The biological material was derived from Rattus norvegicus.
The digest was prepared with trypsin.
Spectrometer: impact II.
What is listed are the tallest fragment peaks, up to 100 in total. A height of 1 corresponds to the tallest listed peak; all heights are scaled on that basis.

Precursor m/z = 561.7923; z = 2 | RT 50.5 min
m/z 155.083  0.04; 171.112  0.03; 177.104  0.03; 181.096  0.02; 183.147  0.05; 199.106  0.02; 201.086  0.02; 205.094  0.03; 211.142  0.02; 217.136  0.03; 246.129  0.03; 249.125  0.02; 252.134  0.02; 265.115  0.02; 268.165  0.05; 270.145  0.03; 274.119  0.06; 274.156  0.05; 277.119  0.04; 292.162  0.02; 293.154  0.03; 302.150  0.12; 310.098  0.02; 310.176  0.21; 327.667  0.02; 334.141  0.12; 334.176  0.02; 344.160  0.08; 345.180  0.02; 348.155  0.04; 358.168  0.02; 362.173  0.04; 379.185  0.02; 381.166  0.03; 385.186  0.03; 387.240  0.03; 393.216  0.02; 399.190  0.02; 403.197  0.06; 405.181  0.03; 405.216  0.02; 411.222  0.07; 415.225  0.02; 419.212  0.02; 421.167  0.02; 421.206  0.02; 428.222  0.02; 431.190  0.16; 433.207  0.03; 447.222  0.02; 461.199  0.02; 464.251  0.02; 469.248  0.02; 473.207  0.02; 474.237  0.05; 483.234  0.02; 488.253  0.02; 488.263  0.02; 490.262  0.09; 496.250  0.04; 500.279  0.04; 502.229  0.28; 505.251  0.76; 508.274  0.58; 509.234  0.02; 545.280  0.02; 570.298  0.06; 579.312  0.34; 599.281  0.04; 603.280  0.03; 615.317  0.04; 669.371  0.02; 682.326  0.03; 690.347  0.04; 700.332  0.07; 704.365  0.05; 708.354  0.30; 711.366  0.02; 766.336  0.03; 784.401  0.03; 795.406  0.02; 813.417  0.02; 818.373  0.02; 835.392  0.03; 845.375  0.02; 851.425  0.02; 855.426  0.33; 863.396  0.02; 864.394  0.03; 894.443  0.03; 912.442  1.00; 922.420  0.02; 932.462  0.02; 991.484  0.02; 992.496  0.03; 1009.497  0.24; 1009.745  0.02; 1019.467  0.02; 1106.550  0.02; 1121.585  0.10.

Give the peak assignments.
310.176 = y_2 +YK; 411.222 = y_3 +T; 508.274 = y_4 +P; 579.312 = y_5 +A; 708.354 = y_6 +E; 855.426 = y_7 +F; 912.442 = y_8 +G; 1009.497 = y_9 +P; 505.251 = y_9^2+; 211.142 = b_2 +LP; 268.165 = b_3 +G; 615.317 = b_6 +FEA; 813.417 = b_8 +PT; 293.154 = y_2-NH3; 393.216 = y_3-H2O; 490.262 = y_4-H2O; 690.347 = y_6-H2O; 419.212 = y_7-H2O^2+; 894.443 = y_8-H2O; 991.484 = y_9-H2O; 496.250 = y_9-H2O^2+; 795.406 = b_8-H2O; 183.147 = a_2; 155.083 = PG internal; 171.112 = PT-CO internal; 181.096 = PT-H2O internal; 199.106 = PT internal; 201.086 = EA internal; 249.125 = FE-CO internal; 252.134 = APT-H2O internal; 265.115 = TY internal; 270.145 = APT internal; 277.119 = FE internal; 302.150 = PGF internal; 334.141 = GFE internal; 344.160 = PTY-H2O internal; 348.155 = FEA internal; 362.173 = PTY internal; 399.190 = EAPT internal; 431.190 = PGFE internal; 433.207 = APTY internal; 502.229 = PGFEA internal; 599.281 = PGFEAP internal; 992.496 = y_9-H2O isotope

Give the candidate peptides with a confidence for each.
- LPGFEAPTYK: firm, 99%

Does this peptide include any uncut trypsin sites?
It has none.

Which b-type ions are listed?
b2, b3, b6 and b8.